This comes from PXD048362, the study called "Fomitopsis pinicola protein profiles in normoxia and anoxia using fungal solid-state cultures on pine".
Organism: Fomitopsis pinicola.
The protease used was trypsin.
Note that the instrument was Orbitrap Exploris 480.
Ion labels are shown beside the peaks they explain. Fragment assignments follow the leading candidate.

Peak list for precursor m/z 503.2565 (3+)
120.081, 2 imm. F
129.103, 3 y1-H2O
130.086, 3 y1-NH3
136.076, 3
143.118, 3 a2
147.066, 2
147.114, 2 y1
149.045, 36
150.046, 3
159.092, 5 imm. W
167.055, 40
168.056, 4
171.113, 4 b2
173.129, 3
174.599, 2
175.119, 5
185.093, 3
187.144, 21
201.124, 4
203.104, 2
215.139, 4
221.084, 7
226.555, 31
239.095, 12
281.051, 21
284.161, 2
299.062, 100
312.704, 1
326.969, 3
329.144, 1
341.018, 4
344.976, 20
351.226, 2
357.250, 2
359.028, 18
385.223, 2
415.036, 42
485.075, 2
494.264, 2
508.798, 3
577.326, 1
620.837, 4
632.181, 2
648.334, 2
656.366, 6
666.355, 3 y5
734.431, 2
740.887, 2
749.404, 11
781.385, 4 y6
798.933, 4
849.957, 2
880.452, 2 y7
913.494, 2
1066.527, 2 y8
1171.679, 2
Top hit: LGAEAWVDFRESK (0.90)
Mods: none
Formula: C68H102N18O21
Precursor mass error: +0.6 ppm
Explained intensity: 7%
Backbone bonds with an ion: 6 of 12
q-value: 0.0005
Observed mass: 1506.748 Da
Order not shown by the fragments: L1-G2, A3-A5, F9-S12